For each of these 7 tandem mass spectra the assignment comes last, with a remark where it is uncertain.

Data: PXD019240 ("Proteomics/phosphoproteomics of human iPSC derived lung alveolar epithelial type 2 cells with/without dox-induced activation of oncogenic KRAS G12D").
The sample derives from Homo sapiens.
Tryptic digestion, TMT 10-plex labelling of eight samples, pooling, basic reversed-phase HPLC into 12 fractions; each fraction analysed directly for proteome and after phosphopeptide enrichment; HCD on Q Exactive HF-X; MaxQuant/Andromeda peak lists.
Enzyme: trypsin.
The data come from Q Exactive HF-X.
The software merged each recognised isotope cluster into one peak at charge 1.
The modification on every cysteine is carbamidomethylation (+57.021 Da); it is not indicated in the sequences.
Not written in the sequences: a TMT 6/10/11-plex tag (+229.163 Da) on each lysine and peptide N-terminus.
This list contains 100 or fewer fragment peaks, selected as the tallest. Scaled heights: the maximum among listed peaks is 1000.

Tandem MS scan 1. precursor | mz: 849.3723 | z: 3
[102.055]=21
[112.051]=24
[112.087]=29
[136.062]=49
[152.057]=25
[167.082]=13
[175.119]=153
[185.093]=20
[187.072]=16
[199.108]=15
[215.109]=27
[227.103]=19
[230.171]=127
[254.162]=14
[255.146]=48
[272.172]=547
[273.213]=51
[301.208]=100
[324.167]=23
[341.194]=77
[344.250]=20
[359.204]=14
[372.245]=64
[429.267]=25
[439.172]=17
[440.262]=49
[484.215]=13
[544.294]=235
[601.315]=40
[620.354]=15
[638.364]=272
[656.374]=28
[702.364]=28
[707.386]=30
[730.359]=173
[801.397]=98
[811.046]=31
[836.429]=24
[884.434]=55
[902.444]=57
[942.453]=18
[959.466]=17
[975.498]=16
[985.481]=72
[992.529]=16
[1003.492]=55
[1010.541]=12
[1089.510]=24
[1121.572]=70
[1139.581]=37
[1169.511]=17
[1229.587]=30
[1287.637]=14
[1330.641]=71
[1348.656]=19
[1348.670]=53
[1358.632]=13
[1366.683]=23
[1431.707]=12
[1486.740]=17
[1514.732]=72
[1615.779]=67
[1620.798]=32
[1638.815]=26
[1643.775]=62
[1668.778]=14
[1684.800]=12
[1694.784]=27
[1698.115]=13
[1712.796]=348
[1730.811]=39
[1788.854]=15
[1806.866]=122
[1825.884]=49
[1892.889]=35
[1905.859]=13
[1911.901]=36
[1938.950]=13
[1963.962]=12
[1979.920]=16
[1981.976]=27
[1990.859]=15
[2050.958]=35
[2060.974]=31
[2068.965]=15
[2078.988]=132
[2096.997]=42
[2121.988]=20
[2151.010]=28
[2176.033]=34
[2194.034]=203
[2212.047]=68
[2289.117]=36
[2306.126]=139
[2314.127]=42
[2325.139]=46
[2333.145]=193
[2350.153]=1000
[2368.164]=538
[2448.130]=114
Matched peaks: 175.119 [y1 +R]; 272.172 [y2 +P]; 439.172 [y3 +S[+79.9663]]; 301.208 [b1 +A]; 372.245 [b2 +A]; 429.267 [b3 +G]; 544.294 [b4 +D]; 601.315 [b5 +G]; 730.359 [b6 +E]; 801.397 [b7 +A]; 902.444 [b8 +T]; 1003.492 [b9 +T]; 1229.587 [b11 +PE]; 1358.632 [b12 +E]; 1514.732 [b13 +R]; 1643.775 [b14 +E]; 254.162 [y2-H2O]; 255.146 [y2-NH3]; 341.194 [y3-H3PO4]; 440.262 [y4-H3PO4]; 638.364 [y6-H3PO4]; 884.434 [b8-H2O]; 985.481 [b9-H2O]; 1712.796 [b15-H3PO4]; 1990.859 [b17-H2O]; 273.213 [a1]; 344.250 [a2]; 702.364 [a6]; 975.498 [a9]; 1330.641 [a12]; 1486.740 [a13]; 1615.779 [a14]; 102.055 [E immonium]; 112.087 [R-NH3 immonium]; 230.171 [intact tag]
Call: AAGDGEATTPEERES[+79.9663]PTVS[+79.9663]PR (secure)
Intensity explained: 44%; Backbone bonds with an ion: 16 of 20; Neutral mass: 2545.095 Da; Stretches of unproven order: P10-E11, S15-V18

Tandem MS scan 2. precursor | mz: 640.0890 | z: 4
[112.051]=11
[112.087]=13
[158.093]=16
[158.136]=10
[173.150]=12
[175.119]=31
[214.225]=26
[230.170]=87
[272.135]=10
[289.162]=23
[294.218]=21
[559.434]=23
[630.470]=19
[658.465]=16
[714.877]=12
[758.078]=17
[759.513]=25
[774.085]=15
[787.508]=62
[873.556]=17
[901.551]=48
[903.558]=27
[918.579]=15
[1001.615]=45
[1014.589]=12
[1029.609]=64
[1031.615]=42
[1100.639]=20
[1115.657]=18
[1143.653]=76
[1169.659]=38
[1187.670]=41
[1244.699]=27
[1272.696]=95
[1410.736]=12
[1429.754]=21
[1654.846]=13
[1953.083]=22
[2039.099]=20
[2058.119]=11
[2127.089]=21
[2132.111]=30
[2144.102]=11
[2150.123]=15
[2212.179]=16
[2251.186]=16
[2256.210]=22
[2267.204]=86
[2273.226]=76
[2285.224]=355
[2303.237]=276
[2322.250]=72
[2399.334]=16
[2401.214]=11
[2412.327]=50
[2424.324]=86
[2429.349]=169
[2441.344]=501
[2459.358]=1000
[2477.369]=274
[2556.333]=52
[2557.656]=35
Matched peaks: 175.119 [y1 +R]; 289.162 [y3 +GG]; 903.558 [y7]; 1031.615 [y8 +Q]; 294.218 [b1(2+) +K]; 658.465 [b2 +A]; 787.508 [b3 +E]; 901.551 [b4 +N]; 1029.609 [b5 +Q]; 1143.653 [b6 +N]; 1272.696 [b7 +E]; 158.093 [y1-NH3]; 272.135 [y3-NH3]; 1014.589 [y8-NH3]; 1100.639 [y9-H3PO4]; 1187.670 [y10-H3PO4]; 714.877 [b9-H3PO4(2+)]; 2058.119 [b13-H3PO4]; 2251.186 [b14-H2O]; 559.434 [a1]; 630.470 [a2]; 759.513 [a3]; 873.556 [a4]; 1001.615 [a5]; 1115.657 [a6]; 1244.699 [a7]; 112.087 [R-NH3 immonium]; 230.170 [intact tag]
Call: KAENQNESS[+79.9663]QGKSIGGR (probable); alternatively KAENQNES[+79.9663]SQGKSIGGR (outside chance)
Intensity explained: 21%; Backbone bonds with an ion: 11 of 16; Neutral mass: 2556.327 Da; Stretches of unproven order: S8-S9, G11-I14

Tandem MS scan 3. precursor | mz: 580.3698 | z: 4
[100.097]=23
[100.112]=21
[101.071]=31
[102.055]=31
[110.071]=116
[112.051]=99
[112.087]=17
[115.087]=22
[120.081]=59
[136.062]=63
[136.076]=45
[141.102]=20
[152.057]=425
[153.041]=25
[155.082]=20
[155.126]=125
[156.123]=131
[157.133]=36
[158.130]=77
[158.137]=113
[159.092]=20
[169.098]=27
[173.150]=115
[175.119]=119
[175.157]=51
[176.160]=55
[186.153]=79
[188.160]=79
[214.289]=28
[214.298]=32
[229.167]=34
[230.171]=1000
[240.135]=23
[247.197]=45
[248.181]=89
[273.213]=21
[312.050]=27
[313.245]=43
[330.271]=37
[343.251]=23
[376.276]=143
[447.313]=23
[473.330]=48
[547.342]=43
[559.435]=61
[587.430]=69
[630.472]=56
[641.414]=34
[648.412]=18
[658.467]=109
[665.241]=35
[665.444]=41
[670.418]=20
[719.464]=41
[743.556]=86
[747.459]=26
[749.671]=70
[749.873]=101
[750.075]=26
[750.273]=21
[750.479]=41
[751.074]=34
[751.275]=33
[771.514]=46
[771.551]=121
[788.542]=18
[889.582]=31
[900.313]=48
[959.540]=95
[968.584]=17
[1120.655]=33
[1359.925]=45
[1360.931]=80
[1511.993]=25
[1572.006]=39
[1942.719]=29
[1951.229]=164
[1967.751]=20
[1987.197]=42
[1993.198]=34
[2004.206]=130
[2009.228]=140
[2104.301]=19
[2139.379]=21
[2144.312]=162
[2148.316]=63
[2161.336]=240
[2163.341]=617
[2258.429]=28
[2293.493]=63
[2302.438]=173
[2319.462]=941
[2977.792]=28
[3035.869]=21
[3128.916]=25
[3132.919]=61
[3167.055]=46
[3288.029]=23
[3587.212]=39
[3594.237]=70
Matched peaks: 175.119 [y1 +R]; 889.582 [y5]; 1359.925 [y7 +KL]; 1572.006 [y9 +PD]; 747.459 [b2 +CK]; 959.540 [b4 +PD]; 547.342 [b8(3+)]; 719.464 [a2]; 112.087 [R-NH3 immonium]; 120.081 [F immonium]; 230.171 [intact tag]
Call: CKPDKLPLFKR (probable)
Intensity explained: 18%; Backbone bonds with an ion: 5 of 10; Neutral mass: 2317.450 Da; Stretches of unproven order: C1-K2, P3-D4, K5-L6, P7-L8, F9-K10

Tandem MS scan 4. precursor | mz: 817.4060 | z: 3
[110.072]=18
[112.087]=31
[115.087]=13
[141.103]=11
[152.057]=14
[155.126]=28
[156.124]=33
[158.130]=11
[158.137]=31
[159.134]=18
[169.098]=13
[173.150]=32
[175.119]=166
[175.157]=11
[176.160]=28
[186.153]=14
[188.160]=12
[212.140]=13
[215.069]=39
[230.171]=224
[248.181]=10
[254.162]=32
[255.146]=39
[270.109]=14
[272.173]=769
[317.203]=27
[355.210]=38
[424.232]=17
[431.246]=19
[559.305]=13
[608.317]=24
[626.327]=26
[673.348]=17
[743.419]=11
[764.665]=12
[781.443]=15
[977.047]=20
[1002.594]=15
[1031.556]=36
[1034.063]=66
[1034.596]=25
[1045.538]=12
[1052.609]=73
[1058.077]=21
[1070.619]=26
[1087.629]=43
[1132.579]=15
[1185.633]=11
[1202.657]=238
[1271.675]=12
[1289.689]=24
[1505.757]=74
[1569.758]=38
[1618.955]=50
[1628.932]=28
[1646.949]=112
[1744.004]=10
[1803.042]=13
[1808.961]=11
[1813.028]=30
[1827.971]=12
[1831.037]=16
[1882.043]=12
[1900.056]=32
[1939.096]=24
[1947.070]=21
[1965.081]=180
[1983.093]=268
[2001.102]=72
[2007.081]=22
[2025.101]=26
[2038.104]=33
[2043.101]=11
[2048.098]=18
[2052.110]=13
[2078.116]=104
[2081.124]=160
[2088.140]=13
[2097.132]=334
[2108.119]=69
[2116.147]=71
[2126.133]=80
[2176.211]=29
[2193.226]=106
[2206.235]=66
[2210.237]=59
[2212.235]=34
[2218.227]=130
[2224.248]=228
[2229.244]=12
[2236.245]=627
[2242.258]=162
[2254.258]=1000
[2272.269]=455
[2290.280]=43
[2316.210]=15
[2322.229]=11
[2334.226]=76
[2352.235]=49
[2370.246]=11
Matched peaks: 175.119 [y1 +R]; 272.173 [y2 +P]; 317.203 [b1 +S]; 431.246 [b2 +N]; 559.305 [b3 +Q]; 673.348 [b4 +N]; 1087.629 [b6 +GK]; 1202.657 [b7 +D]; 1289.689 [b8 +S]; 1646.949 [b9 +K]; 1744.004 [b10 +P]; 1831.037 [b11 +S]; 254.162 [y2-H2O]; 255.146 [y2-NH3]; 355.210 [y3-H3PO4]; 1185.633 [b7-NH3]; 1271.675 [b8-H2O]; 1628.932 [b9-H2O]; 1813.028 [b11-H2O]; 1900.056 [b12-H3PO4]; 1618.955 [a9]; 1803.042 [a11]; 112.087 [R-NH3 immonium]; 230.171 [intact tag]
Call: SNQNGKDSKPSS[+79.9663]T[+79.9663]PR (uncertain); alternatively SNQNGKDSKPS[+79.9663]ST[+79.9663]PR (outside chance); alternatively SNQNGKDS[+79.9663]KPSST[+79.9663]PR (outside chance)
Neutral mass: 2449.196 Da

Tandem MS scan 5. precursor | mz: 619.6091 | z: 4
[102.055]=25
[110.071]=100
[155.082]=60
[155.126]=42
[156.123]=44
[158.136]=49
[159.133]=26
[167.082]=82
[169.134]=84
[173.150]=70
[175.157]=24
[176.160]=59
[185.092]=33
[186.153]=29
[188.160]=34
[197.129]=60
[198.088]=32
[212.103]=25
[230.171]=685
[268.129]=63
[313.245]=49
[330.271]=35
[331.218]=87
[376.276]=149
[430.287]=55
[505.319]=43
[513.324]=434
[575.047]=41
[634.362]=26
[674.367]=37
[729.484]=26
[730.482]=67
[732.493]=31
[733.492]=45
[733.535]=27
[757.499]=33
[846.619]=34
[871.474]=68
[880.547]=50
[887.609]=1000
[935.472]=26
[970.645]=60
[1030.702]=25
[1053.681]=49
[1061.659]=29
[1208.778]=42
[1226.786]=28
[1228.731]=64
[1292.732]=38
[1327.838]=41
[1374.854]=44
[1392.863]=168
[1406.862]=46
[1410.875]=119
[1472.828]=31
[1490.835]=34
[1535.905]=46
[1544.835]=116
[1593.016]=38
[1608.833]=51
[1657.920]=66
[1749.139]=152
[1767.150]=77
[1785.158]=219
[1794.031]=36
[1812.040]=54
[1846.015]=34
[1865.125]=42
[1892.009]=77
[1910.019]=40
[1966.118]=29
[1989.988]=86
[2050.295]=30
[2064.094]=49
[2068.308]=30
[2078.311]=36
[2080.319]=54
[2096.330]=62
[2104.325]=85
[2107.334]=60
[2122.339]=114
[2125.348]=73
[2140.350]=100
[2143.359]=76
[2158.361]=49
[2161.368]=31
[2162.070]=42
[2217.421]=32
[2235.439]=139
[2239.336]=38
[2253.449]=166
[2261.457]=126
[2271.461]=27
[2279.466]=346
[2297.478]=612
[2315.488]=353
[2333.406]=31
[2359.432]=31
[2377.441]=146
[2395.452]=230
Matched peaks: 376.276 [y1 +K]; 733.535 [y2 +K]; 887.609 [y4 +PG]; 1865.125 [y11]; 331.218 [b1 +T]; 430.287 [b2 +V]; 970.645 [y5-H3PO4]; 1767.150 [y11-H3PO4]; 513.324 [b3-H3PO4]; 1208.778 [b8-H3PO4]; 1490.835 [b10-H3PO4]; 230.171 [intact tag]
Call: TVT[+79.9663]PAKAVTT[+79.9663]PGKK (probable); alternatively TVT[+79.9663]PAKAVT[+79.9663]TPGKK (outside chance)
Intensity explained: 29%; Backbone bonds with an ion: 6 of 13; Neutral mass: 2474.407 Da; Stretches of unproven order: P4-T10, P11-G12

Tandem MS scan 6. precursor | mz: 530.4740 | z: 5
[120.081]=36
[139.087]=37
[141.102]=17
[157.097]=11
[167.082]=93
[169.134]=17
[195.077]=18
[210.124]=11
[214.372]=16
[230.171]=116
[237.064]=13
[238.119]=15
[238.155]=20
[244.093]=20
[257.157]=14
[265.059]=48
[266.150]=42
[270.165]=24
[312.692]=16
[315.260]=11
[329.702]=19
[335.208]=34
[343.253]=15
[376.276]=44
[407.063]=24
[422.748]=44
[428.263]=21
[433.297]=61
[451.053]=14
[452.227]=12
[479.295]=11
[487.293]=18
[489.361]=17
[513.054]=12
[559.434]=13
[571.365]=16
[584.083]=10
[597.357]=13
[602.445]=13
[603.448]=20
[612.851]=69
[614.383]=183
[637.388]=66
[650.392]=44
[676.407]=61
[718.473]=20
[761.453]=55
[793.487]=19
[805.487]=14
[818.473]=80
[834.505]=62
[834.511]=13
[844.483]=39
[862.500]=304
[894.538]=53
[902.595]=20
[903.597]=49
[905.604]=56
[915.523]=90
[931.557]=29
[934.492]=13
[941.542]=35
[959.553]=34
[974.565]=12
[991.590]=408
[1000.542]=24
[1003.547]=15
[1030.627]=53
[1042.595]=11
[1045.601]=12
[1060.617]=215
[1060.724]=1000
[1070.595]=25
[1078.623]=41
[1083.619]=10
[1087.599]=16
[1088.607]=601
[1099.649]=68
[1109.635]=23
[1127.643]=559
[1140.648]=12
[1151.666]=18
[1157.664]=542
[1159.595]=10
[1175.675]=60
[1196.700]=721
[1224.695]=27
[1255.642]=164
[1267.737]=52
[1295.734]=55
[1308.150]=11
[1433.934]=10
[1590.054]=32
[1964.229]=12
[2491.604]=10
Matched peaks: 376.276 [y1 +K]; 433.297 [y2 +G]; 637.388 [y4 +GF]; 793.487 [y5 +R]; 894.538 [y6 +T]; 991.590 [y7 +P]; 1255.642 [y9 +PS[+79.9663]]; 614.383 [b3 +RID]; 761.453 [b4 +F]; 862.500 [b5 +T]; 959.553 [b6 +P]; 974.565 [y7-NH3]; 487.293 [y7-H2O(2+)]; 1060.617 [y8-H3PO4]; 1157.664 [y9-H3PO4]; 597.357 [b3-NH3]; 844.483 [b5-H2O]; 422.748 [b5-H2O(2+)]; 941.542 [b6-H2O]; 1127.643 [b8-H3PO4]; 1224.695 [b9-H3PO4]; 612.851 [b9-H3PO4(2+)]; 1295.734 [b10-H3PO4]; 834.505 [a5]; 931.557 [a6]; 237.064 [internal S[+79.9663]P-CO]; 265.059 [internal S[+79.9663]P]; 266.150 [internal PAP]; 120.081 [F immonium]; 230.171 [intact tag]
Call: RIDFTPVS[+79.9663]PAPS[+79.9663]PTRGFGK (secure)
Intensity explained: 46%; Backbone bonds with an ion: 11 of 18; Neutral mass: 2647.334 Da; Stretches of unproven order: R1-D3, V7-A10, P11-S12, G16-F17

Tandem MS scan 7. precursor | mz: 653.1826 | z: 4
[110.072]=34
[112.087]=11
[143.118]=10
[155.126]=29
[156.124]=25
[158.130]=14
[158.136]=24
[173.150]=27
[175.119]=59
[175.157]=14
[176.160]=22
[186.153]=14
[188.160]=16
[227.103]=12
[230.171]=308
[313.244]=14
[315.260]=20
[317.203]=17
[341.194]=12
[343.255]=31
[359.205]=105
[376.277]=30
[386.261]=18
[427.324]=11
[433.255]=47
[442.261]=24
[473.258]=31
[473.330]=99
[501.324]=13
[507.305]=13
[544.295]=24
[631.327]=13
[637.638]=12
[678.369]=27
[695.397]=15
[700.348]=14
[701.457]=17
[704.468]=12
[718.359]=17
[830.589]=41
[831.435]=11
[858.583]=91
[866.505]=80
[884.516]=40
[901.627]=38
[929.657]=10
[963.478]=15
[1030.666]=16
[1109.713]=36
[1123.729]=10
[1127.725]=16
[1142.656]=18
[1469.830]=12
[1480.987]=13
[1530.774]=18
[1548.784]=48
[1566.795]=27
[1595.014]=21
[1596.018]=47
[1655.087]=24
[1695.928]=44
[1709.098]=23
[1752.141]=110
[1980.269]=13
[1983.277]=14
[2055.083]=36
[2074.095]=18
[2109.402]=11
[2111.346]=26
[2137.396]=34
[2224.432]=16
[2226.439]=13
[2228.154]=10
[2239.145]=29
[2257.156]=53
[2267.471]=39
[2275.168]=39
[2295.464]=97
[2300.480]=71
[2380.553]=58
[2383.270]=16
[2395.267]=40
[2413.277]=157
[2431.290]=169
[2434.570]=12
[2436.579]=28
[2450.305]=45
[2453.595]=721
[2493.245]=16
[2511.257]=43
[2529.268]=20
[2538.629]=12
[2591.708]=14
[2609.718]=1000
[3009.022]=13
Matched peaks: 376.277 [y1 +K]; 473.330 [y2 +P]; 830.589 [y3 +K]; 901.627 [y4 +A]; 1030.666 [y5 +E]; 1655.087 [y9]; 1752.141 [y10 +P]; 2109.402 [y11 +K]; 2267.471 [y13 +SA]; 343.255 [b1 +L]; 501.324 [b3 +SA]; 858.583 [b4 +K]; 1123.729 [b7 +PPA]; 1480.987 [b8 +K]; 1709.098 [b10 +VE]; 2137.396 [b12 +AK]; 315.260 [a1]; 2609.718 [parent]; 230.171 [intact tag]
Call: LSAKPPAKVEAKPK (probable)
Intensity explained: 39%; Backbone bonds with an ion: 11 of 13; Neutral mass: 2608.701 Da; Stretches of unproven order: S2-A3, P6-A7